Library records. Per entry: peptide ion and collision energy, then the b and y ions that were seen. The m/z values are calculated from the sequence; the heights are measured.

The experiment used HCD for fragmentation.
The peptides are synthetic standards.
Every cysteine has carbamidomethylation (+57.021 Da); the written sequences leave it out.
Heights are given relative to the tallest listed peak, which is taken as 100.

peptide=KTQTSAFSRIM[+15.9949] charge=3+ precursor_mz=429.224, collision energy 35
	166.053 / 31 [y1]
	230.150 / 6 [b2]
	273.648 / 1 [b5^2]
	279.137 / 9 [y2]
	335.173 / 10 [y5^2]
	358.208 / 6 [b3]
	435.238 / 13 [y3]
	504.267 / 10 [b9^2]
	522.270 / 100 [y4]
	546.288 / 11 [b5]
	617.325 / 19 [b6]
	669.339 / 51 [y5]
	740.376 / 16 [y6]
	764.394 / 1 [b7]
	827.408 / 2 [y7]

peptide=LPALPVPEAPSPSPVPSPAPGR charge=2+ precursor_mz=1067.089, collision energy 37
	175.119 / 8 [y1]
	211.144 / 43 [b2]
	232.140 / 2 [y2]
	282.181 / 100 [b3]
	329.193 / 8 [y3]
	395.265 / 16 [b4]
	492.318 / 4 [b5]
	497.283 / 11 [y5]
	531.291 / 4 [y11^2]
	584.315 / 2 [y6]
	591.386 / 3 [b6]
	623.333 / 3 [y13^2]
	681.368 / 20 [y7]
	877.489 / 11 [y9]
	1061.574 / 12 [y11]
	1148.606 / 5 [y12]
	1245.659 / 31 [y13]
	1316.696 / 14 [y14]
	1542.791 / 44 [y16]
	1641.859 / 4 [y17]
	1738.912 / 20 [y18]

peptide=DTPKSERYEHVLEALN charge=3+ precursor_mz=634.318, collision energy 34
	133.061 / 69 [y1]
	217.082 / 18 [b2]
	246.145 / 8 [y2]
	314.135 / 5 [b3]
	317.182 / 1 [y3]
	442.230 / 3 [b4]
	446.225 / 5 [y4]
	529.262 / 20 [b5]
	553.759 / 5 [b9^2]
	622.289 / 100 [b10^2]
	671.823 / 70 [b11^2]
	728.365 / 23 [b12^2]
	792.886 / 36 [b13^2]
	814.405 / 5 [b7]
	828.405 / 32 [b14^2]
	1106.511 / 4 [b9]
	1243.570 / 2 [b10]

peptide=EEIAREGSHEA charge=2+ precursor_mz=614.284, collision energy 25
	219.098 / 2 [y2]
	259.092 / 7 [b2]
	356.156 / 6 [y3]
	372.177 / 3 [b3]
	485.241 / 13 [y9^2]
	500.210 / 4 [y5]
	505.239 / 37 [b9^2]
	549.762 / 7 [y10^2]
	569.760 / 100 [b10^2]
	599.315 / 5 [b5]
	728.357 / 3 [b6]
	785.354 / 5 [y7]
	856.391 / 9 [y8]
	872.411 / 10 [b8]
	969.475 / 8 [y9]
	1009.470 / 14 [b9]

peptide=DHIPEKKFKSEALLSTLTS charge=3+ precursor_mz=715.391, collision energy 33
	106.050 / 8 [y1]
	207.098 / 33 [y2]
	253.093 / 100 [b2]
	320.182 / 4 [y3]
	366.177 / 76 [b3]
	463.230 / 1 [b4]
	562.317 / 2 [b9^2]
	575.322 / 3 [y11^2]
	705.872 / 6 [b12^2]
	712.903 / 1 [y13^2]
	762.414 / 12 [b13^2]
	805.467 / 3 [y8]
	818.956 / 10 [b14^2]
	848.462 / 2 [b7]
	862.473 / 9 [b15^2]
	912.996 / 12 [b16^2]
	969.538 / 4 [b17^2]
	1021.541 / 2 [y10]

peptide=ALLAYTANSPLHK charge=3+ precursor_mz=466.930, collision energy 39
	147.113 / 79 [y1]
	185.128 / 100 [b2]
	284.172 / 71 [y2]
	298.213 / 14 [b3]
	348.195 / 15 [y6^2]
	397.256 / 13 [y3]
	434.238 / 9 [y8^2]
	494.309 / 47 [y4]
	581.341 / 24 [y5]
	695.383 / 30 [y6]
	766.421 / 42 [y7]
	867.468 / 46 [y8]

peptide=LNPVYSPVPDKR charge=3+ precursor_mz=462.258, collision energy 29
	152.111 / 2 [y2^2]
	175.119 / 18 [y1]
	228.134 / 41 [b2]
	258.150 / 21 [y4^2]
	303.214 / 40 [y2]
	356.211 / 13 [y6^2]
	399.727 / 8 [y7^2]
	481.259 / 22 [y8^2]
	515.294 / 54 [y4]
	530.793 / 12 [y9^2]
	579.319 / 100 [y10^2]
	605.827 / 5 [b11^2]
	636.341 / 7 [y11^2]
	711.415 / 29 [y6]
	798.447 / 19 [y7]
	961.510 / 31 [y8]
	1060.579 / 3 [y9]

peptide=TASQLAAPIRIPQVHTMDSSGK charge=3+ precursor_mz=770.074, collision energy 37
	147.113 / 34 [y1]
	173.092 / 100 [b2]
	204.134 / 27 [y2]
	260.124 / 13 [b3]
	291.166 / 25 [y3]
	378.198 / 72 [y4]
	388.183 / 23 [b4]
	493.225 / 37 [y5]
	501.267 / 15 [b5]
	593.780 / 13 [y11^2]
	624.266 / 41 [y6]
	725.313 / 51 [y7]
	833.441 / 54 [y15^2]
	862.372 / 49 [y8]
	868.959 / 38 [y16^2]
	904.478 / 81 [y17^2]
	961.020 / 32 [y18^2]
	1186.552 / 31 [y11]

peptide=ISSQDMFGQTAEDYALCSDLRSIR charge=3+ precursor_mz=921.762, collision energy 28
	175.119 / 9 [y1]
	201.123 / 10 [b2]
	531.241 / 5 [b5]
	644.420 / 7 [y5]
	677.351 / 21 [y11^2]
	734.864 / 7 [y12^2]
	799.386 / 7 [y13^2]
	834.904 / 8 [y14^2]
	885.428 / 30 [y15^2]
	949.457 / 13 [y16^2]
	977.968 / 100 [y17^2]
	1051.502 / 77 [y18^2]
	1117.022 / 33 [y19^2]
	1166.515 / 3 [b11]
	1174.536 / 43 [y20^2]
	1238.565 / 11 [y21^2]
	1282.081 / 16 [y22^2]
	1325.597 / 18 [y23^2]
	1353.694 / 3 [y11]

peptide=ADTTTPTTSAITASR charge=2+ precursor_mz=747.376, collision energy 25
	175.119 / 1 [y1]
	187.071 / 1 [b2]
	262.151 / 1 [y2]
	288.119 / 6 [b3]
	333.188 / 1 [y3]
	389.167 / 2 [b4]
	434.236 / 4 [y4]
	490.214 / 7 [b5]
	502.772 / 12 [y10^2]
	547.320 / 2 [y5]
	553.296 / 6 [y11^2]
	587.267 / 1 [b6]
	603.820 / 1 [y12^2]
	618.357 / 2 [y6]
	654.344 / 1 [y13^2]
	688.315 / 1 [b7]
	705.389 / 4 [y7]
	806.437 / 3 [y8]
	907.484 / 3 [y9]
	947.432 / 1 [b10]
	1004.537 / 100 [y10]
	1060.516 / 1 [b11]
	1105.585 / 11 [y11]
	1206.632 / 4 [y12]
	1307.680 / 1 [y13]

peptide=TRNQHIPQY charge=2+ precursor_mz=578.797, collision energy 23
	182.081 / 1 [y1]
	310.140 / 2 [y2]
	375.704 / 4 [b6^2]
	407.193 / 84 [y3]
	424.230 / 3 [b7^2]
	488.260 / 21 [b8^2]
	500.258 / 1 [b4]
	520.277 / 5 [y4]
	637.316 / 6 [b5]
	750.401 / 100 [b6]

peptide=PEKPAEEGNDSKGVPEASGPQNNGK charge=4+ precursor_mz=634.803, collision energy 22
	227.103 / 9 [b2]
	318.177 / 5 [y3]
	329.169 / 77 [y6^2]
	355.198 / 8 [b3]
	357.680 / 73 [y7^2]
	391.190 / 14 [b7^2]
	401.196 / 68 [y8^2]
	432.220 / 13 [y4]
	436.715 / 27 [y9^2]
	480.232 / 15 [b14^3]
	512.583 / 8 [b15^3]
	534.236 / 12 [b10^2]
	549.762 / 60 [y11^2]
	555.597 / 40 [b16^3]
	560.279 / 6 [y5]
	579.276 / 100 [b17^3]
	608.287 / 69 [b18^3]
	627.294 / 60 [b19^3]
	657.331 / 87 [y6]
	702.331 / 6 [b21^3]
	714.353 / 51 [y7]
	719.844 / 59 [b14^2]
	728.005 / 7 [y22^3]
	735.371 / 8 [y15^2]
	770.703 / 5 [y23^3]
	801.385 / 50 [y8]
	832.892 / 28 [b16^2]
	868.410 / 64 [b17^2]
	872.422 / 15 [y9]
	878.416 / 11 [y18^2]
	911.926 / 36 [b18^2]
	940.437 / 36 [b19^2]
	1098.517 / 6 [y11]